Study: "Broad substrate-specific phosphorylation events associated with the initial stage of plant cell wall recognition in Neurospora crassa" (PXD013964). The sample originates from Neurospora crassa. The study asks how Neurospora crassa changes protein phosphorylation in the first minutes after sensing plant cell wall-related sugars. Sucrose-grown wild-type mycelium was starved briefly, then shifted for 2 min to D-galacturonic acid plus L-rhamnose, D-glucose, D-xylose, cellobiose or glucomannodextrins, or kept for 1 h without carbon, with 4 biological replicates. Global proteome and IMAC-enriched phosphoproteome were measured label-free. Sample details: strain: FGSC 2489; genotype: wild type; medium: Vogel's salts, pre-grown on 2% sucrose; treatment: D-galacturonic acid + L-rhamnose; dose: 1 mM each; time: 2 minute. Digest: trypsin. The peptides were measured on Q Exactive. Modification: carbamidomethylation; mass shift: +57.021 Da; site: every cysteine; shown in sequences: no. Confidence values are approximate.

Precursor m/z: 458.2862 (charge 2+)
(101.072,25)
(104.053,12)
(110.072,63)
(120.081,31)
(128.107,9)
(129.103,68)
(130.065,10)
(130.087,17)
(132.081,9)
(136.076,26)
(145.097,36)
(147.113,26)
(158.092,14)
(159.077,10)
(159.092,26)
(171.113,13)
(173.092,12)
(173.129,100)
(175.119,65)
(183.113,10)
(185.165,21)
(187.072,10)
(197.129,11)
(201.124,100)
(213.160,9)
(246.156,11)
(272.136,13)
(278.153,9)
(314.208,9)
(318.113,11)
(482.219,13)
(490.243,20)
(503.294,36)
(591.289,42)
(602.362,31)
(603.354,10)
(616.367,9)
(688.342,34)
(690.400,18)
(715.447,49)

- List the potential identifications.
  TVIVTLGGR (confidence 0.99)

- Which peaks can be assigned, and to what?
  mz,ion
175.119,y1 +R
503.294,y5
602.362,y6 +V
715.447,y7 +I
201.124,b2 +TV
314.208,b3 +I
158.092,y1-17
272.136,y3-17
183.113,b2-18
173.129,a2
171.113,int(LG)
185.165,int(VI-28)
213.160,int(VI)

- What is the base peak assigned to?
  That peak, m/z 201.124, is b2: the first 2 residues (TV), charge 1+.